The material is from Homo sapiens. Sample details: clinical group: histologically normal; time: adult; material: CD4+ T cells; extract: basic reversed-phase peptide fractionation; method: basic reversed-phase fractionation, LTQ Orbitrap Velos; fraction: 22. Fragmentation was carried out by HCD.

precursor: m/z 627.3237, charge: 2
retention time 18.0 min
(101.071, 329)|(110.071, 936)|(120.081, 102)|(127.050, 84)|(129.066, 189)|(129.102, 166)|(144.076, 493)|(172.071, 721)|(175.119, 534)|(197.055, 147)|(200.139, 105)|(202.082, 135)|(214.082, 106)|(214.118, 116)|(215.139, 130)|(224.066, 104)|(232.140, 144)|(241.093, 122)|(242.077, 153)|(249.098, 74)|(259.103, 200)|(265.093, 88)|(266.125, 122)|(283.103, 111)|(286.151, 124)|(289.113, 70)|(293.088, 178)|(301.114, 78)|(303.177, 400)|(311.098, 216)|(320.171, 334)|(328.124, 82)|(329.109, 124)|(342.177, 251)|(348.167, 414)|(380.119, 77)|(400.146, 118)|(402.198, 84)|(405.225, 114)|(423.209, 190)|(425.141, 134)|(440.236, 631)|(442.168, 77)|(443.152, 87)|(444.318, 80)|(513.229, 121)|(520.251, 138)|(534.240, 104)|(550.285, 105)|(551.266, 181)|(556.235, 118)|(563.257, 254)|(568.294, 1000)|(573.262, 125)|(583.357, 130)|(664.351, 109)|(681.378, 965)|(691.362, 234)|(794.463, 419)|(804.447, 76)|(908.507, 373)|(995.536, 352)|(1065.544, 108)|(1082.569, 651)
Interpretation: (+43.01)-QSSNLIQHQR 50%; alternatively (+43.01)-QSSNLLQHQR 50%
Measured neutral mass: 1252.633 Da
Assigned peaks (top candidate):
101.071 imm(Q)
110.071 imm(H)
144.076 a1
172.071 b1
175.119 y1
202.082 internal SN
241.093 b2-18
242.077 b2-17
259.103 b2
266.125 internal QH
286.151 y2-17
289.113 internal SSN
303.177 y2
328.124 b3-18
329.109 b3-17
402.198 internal SSNL
423.209 y3-17
440.236 y3
442.168 b4-18
443.152 b4-17
550.285 y4-18
551.266 y4-17
556.235 b5-17
568.294 y4
573.262 b5
664.351 y5-17
681.378 y5
794.463 y6
908.507 y7
995.536 y8
1065.544 y9-17
1082.569 y9